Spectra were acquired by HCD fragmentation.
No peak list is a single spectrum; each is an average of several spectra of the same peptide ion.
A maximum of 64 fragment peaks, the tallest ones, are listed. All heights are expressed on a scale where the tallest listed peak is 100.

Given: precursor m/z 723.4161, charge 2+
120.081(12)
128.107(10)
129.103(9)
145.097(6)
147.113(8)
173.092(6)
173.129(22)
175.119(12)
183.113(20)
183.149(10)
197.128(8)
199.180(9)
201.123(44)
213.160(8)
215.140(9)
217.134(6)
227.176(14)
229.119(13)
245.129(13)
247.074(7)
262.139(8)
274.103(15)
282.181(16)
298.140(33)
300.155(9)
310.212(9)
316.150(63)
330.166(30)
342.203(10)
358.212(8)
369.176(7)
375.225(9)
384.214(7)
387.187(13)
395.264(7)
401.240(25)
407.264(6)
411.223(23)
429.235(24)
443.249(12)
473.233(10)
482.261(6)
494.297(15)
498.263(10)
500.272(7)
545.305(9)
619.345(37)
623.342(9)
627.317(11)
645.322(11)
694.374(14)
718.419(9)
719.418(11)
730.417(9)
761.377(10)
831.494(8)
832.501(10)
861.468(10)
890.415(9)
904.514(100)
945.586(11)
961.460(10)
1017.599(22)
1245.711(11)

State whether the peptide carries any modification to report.
None to report.

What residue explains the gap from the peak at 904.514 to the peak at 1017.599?
Here the gap is 113.085, a match for leucine or isoleucine (L/I) with its residue mass of 113.084.

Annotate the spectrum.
{"y1": 147.113, "y3": 407.264, "y4": 494.297, "y5": 623.342, "y6": 694.374, "y8": 904.514, "y9": 1017.599, "y11": 1245.711, "b2": 201.123, "b3": 316.150, "b4": 429.235, "y1-18": 129.103, "b2-18": 183.113, "b3-18": 298.140, "b4-18": 411.223, "a2": 173.129, "a4": 401.240, "internal-IL-28": 199.180, "internal-IL": 227.176, "internal-DI": 229.119, "internal-PLA": 282.181, "internal-TDI": 330.166, "internal-DIL": 342.203, "internal-LPLA": 395.264, "internal-TDIL": 443.249, "internal-PLAES": 498.263, "internal-PLAESF": 645.322, "F immonium": 120.081}

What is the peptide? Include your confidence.
VTDILPLAESFLK - 99%

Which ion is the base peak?
For m/z 904.514, the assignment is y8: the last 8 residues (PLAESFLK), charge 1+.

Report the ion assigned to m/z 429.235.
The peak at m/z 429.235 is assigned to b4, which represents the first 4 residues (VTDI), charge 1+.